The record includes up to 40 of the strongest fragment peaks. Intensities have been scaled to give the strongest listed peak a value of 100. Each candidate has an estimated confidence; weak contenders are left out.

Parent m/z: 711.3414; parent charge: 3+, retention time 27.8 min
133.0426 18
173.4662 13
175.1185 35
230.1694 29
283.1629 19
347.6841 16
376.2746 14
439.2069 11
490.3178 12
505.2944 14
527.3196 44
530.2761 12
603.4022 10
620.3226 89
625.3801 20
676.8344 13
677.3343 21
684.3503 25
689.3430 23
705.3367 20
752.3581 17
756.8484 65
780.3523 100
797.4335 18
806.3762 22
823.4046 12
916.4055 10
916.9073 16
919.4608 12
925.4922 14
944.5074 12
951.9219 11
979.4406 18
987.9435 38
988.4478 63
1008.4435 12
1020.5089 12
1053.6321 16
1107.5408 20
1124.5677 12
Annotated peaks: b5 = 780.3523 | b4 = 620.3226 | y12²⁺ = 756.8484 | y1 = 175.1185 | intact tag = 230.1694 | y6-NH3 = 806.3762 | y5-NH3 = 677.3343 | y9-NH3 = 1107.5408 | prec-H2O³⁺ = 705.3367 | y4²⁺ = 283.1629 | immonium C(cam) = 133.0426 | b15²⁺ = 979.4406 | a5 = 752.3581 | y5²⁺ = 347.6841 | y15²⁺+i = 916.9073 | b3 = 505.2944 | y11²⁺ = 676.8344 | y8-NH3 = 1020.5089 | y9 = 1124.5677 | b7 = 1008.4435 | y7-NH3 = 919.4608 | y6 = 823.4046 | y15²⁺ = 916.4055
Best candidate: [TMT6plex]-AGFDC[Carbamidomethyl]PMSTLEESFRR (prob. 99%)
Mods: a TMT 6/10/11-plex tag on the N-terminus and carbamidomethylation on C5 | Calculated monoisotopic mass: 2131.0030 Da | Mass error: -0.3 ppm | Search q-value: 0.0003 | Taxon: Chaetomium thermophilum | Precursor neutral mass: 2131.002 Da

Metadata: Species of origin: Thermochaetoides thermophila. Conditions of this sample: strain: CGMCC 3.17990; material: mycelium; medium: CCM medium; time: 3 days growth; temperature: 30, 50 and 55 °C mixed in one TMT set; fraction: 6. For digestion, trypsin was used. The peptide ions were fragmented by HCD; the mass spectrometer was Q Exactive Plus.